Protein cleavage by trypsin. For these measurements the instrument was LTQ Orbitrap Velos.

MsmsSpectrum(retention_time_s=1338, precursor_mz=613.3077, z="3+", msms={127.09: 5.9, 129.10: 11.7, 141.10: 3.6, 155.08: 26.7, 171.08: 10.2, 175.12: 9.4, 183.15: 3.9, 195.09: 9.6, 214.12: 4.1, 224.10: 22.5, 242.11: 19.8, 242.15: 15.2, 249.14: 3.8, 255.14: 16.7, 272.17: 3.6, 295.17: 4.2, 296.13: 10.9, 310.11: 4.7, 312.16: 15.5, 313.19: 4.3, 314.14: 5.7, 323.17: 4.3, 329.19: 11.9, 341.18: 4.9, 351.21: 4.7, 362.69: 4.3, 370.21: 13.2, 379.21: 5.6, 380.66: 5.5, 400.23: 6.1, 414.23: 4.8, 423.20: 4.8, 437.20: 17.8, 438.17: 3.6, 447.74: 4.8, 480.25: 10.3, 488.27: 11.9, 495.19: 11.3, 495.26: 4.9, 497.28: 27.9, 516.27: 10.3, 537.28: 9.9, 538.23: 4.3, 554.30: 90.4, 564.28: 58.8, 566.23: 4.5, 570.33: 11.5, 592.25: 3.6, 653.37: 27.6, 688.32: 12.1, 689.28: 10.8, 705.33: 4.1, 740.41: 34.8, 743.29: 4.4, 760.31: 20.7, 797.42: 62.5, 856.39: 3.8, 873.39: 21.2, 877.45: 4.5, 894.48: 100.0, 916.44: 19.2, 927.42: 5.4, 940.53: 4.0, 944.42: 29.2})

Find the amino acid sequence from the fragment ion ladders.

In neutral form, the 3+ precursor at m/z 613.3077 has a mass of 1836.901 Da.

y series, C-terminal residue first, counted from water plus a proton (19.018):
y1 175.12: +156.10 = R
y2 272.17: +97.05 = P
y3 329.19: +57.02 = G
y4 400.23: +71.04 = A
y5 497.28: +97.05 = P
y6 554.30: +57.02 = G
y7 653.37: +99.07 = V
y8 740.41: +87.04 = S
y9 797.42: +57.01 = G
y10 894.48: +97.06 = P
From the end of the y ladder to the whole peptide (MH+): 943.43 = residues left unassigned

b ions read from the N-terminal end; the starting point is a proton (1.007):
b 242.15: +241.14 = a gap that could be L/I + Q
b 379.21: +137.06 = H
b 516.27: +137.06 = H
b 688.32: +172.05 = a gap that could be D + G
b 873.39: +185.07 = a gap that could be A + N, or G + Q
b 944.42: +71.03 = A

These singly charged ions give only part of the sequence: [gap 241.14]HH[gap 172.05][gap 185.07]APGSVGPAGPR.

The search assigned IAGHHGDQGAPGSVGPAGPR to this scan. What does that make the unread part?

241.14: IAG, 241.143 by calculation
172.05: GD, 172.048 by calculation
185.07: QG, 185.080 by calculation
Whole peptide: calculated 1836.898 Da, measured 1836.901.

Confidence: high, 99%
Interpreted peaks: 894.48: y10, 554.30: y6, 797.42: y9, 740.41: y8, 944.42: b10, 497.28: y5, 653.37: y7, 155.08: internal-PG, 224.10: internal-PGS-H2O, 873.39: b9, 242.11: internal-PGS, 916.44: a10, 437.20: b9 2+, 255.14: y2-NH3, 312.16: y3-NH3, 242.15: b3, 688.32: b7, 329.19: y3, 488.27: a5, 480.25: y5-NH3, 516.27: b5, 537.28: y6-NH3, 195.09: internal-GH, 175.12: y1, 400.23: y4, 127.09: internal-PG-CO, 379.21: b4, 341.18: internal-PGSV, 447.74: y10 2+, 310.11: internal-HGD, 351.21: a4, 877.45: y10-NH3, 323.17: internal-PAGP, 249.14: y5 2+, 272.17: y2, 438.17: internal-HGDQ